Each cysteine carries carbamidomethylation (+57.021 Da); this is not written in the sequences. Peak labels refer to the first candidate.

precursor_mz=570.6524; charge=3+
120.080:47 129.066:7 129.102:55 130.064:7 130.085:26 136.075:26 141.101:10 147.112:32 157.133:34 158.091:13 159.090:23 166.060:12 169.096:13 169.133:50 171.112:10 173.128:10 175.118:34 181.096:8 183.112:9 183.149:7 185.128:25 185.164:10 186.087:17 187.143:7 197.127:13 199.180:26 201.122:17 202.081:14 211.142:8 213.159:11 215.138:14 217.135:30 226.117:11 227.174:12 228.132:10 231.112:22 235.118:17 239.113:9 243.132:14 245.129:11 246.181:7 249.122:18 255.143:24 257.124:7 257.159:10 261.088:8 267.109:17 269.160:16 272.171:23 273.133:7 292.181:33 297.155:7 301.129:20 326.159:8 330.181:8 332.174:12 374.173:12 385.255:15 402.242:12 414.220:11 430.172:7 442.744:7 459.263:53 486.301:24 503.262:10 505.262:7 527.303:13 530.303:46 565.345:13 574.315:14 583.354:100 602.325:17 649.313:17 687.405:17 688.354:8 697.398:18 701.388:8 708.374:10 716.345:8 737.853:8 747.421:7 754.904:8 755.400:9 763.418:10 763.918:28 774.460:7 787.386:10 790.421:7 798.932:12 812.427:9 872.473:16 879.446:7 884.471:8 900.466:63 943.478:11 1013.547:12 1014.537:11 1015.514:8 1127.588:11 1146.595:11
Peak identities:
583.354,y5
900.466,b7
120.080,imm(F)
157.133,a2
175.118,y1
292.181,y5++
185.128,b2
486.301,y4
255.143,y2-NH3
159.090,imm(W)
272.171,y2
697.398,y6
872.473,a7
385.255,y3
158.091,y1-NH3
527.303,b4
565.345,y5-H2O
1013.547,b8
798.932,y13++
414.220,internal-AWR
1127.588,b9
763.418,y12++
755.400,y12-NH3++ 13C
754.904,y12-NH3++
790.421,y13-NH3++
Sequences that fit:
  IAWRPFELNPTLPR (0.99)
Modified residues: none
Elemental formula: C81H124N22O19
Theoretical neutral mass: 1708.9413 Da
Matched intensity: 36%
Protein match: Putative thiol oxidoreductase, DsbA family, FrnE subfamily (NITMOv2_0012, A0A0K2G672)
Organism: Nitrospira moscoviensis
Neutral mass: 1708.935 Da
Order not fixed by the main ion series: W3-R4, P5-E7

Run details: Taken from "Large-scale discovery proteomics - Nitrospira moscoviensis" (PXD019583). Derived from Nitrospira moscoviensis. Sample conditions: run type: fraction series; strain: M-1; genome: NZ_CP011801.1; material: cells; medium: NOB mineral salts medium with nitrite; setting: membrane bioreactor, steady state; extract: soluble protein fraction, high pH reversed-phase fractionated; fraction: high pH fraction 8. Digestion was done with trypsin. MS instrument: Q Exactive.